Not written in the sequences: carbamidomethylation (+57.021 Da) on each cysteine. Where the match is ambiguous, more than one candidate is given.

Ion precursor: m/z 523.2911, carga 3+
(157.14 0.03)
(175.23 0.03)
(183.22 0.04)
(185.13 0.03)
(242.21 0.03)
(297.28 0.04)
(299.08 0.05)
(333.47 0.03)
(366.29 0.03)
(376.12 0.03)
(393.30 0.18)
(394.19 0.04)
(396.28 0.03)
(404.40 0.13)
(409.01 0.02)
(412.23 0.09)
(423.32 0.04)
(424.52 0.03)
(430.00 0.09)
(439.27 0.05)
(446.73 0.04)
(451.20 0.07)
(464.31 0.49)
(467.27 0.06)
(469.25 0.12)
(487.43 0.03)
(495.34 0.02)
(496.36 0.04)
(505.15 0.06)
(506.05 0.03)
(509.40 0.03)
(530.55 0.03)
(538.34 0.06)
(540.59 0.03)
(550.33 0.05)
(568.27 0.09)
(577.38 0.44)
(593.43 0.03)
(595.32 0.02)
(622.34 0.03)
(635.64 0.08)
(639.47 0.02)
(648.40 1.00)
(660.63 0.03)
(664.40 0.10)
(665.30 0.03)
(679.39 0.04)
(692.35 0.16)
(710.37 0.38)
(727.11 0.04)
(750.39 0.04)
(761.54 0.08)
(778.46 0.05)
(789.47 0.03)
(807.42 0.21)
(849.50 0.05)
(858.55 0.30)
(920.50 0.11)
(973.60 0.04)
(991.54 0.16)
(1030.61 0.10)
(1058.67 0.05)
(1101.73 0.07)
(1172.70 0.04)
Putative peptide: AAVGPAAGDPIALAFAR
Confidence: 0.99
Modified residues: none; Chemical formula: C71H114N20O20; Monoisotopic mass: 1566.8518 Da; Explained intensity: 74%; Backbone bonds with an ion: 13 of 16
Ions assigned: y1-H2O 157.14 | y1 175.23 | b3 242.21 | y3 393.30 | y3 iso1 394.19 | b5 396.28 | b10^2 404.40 | y8^2 430.00 | a6 439.27 | y4 464.31 | b6 467.27 | b12^2 496.36 | b7 538.34 | y5 577.38 | b8 595.32 | y13^2 635.64 | y6 648.40 | b9-H2O 692.35 | b9 710.37 | y7 761.54 | b10 807.42 | y8 858.55 | b11 920.50 | y9 973.60 | b12 991.54 | y10 1030.61 | y11 1101.73 | y12 1172.70

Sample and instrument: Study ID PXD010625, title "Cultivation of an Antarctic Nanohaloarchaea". Conditions of this sample: run type: fraction series; organism: Candidatus Nanohaloarchaeum antarcticus with Halorubrum lacusprofundi (enrichment co-culture); material: cells (whole cell protein extract); extract: SDS-PAGE gel slice, in-gel trypsin digest; fraction: gel slice 52-95 kDa. The digestion used trypsin. Instrument: Orbitrap Fusion Lumos. Low-resolution MS/MS; allow 0.5 m/z on fragment masses.